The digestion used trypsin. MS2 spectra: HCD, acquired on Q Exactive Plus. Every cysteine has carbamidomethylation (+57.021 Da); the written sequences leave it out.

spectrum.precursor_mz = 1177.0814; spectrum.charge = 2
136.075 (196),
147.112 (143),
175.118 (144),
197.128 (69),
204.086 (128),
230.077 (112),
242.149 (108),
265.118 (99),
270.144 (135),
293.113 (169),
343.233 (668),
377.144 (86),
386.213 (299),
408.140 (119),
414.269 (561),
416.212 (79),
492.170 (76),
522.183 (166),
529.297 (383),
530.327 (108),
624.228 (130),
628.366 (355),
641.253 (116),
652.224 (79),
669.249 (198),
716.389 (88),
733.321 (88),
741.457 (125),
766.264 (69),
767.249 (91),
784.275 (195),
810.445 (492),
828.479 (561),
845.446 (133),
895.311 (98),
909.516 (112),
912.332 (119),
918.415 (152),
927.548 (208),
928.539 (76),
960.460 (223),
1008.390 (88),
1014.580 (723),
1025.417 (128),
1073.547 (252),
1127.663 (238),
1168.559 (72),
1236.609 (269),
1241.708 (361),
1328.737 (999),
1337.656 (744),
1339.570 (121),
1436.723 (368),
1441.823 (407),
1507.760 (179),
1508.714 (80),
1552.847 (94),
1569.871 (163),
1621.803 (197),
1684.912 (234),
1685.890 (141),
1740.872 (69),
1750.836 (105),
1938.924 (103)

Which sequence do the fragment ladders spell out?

Precursor m/z 1177.0814 at 2+ works out to 2352.148 Da neutral mass.

y fragments, read from the C-terminus, starting with one water and one proton (19.018):
y1 147.112: +128.094 = K
y3 343.233: +196.121 = possibly P + V
y4 414.269: +71.036 = A
y5 529.297: +115.028 = D
y6 628.366: +99.069 = V
y8 828.479: +200.113 = possibly L/I + S, or T + V
y9 927.548: +99.069 = V
y10 1014.580: +87.032 = S
y11 1127.663: +113.083 = L/I
y12 1241.708: +114.045 = N
y13 1328.737: +87.029 = S
y14 1441.823: +113.086 = L/I
y15 1569.871: +128.048 = Q
y16 1684.912: +115.041 = D
MH+ minus the last y ion: 668.24 = an unassigned stretch

Series: b; read from: N-terminus; start: a proton (1.007):
b2 293.113: +292.106 = possibly E + Y
b3 408.140: +115.027 = D
b4 522.183: +114.043 = N
b5 669.249: +147.066 = F
b6 784.275: +115.026 = D
b7 912.332: +128.057 = Q
b8 1025.417: +113.085 = L/I
b(n) 1339.570: +314.153 = possibly Q + W

From these steps alone: (292.106 Da)DNFDQLSNLSV(200.113 Da)VDA(196.121 Da)K. Read L as L or I.

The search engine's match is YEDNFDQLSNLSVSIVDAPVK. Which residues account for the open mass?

292.106 Da is YE, whose residues add up to 292.106.
200.113 Da is SI, whose residues add up to 200.116.
196.121 Da is PV, whose residues add up to 196.121.
Total: 2352.149 Da calculated, 2352.148 Da from the precursor.

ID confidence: very high
Fragment annotation:
y1 +K 147.112
y3 +PV 343.233
y4 +A 414.269
y5 +D 529.297
y6 +V 628.366
y8 +SI 828.479
y9 +V 927.548
y10 +S 1014.580
y11 +L 1127.663
y12 +N 1241.708
y13 +S 1328.737
y14 +L 1441.823
y15 +Q 1569.871
y16 +D 1684.912
b2 +YE 293.113
b3 +D 408.140
b4 +N 522.183
b5 +F 669.249
b6 +D 784.275
b7 +Q 912.332
b8 +L 1025.417
b11 +SNL 1339.570
y15-NH3 1552.847
b5-NH3 652.224
b6-H2O 766.264
b6-NH3 767.249
b7-NH3 895.311
b8-NH3 1008.390
a2 265.118
a5 641.253
prec-NH3²⁺ 1168.559
PV internal 197.128
DN internal 230.077
QL internal 242.149
DNF internal 377.144
DNFD internal 492.170
imm(Y) 136.075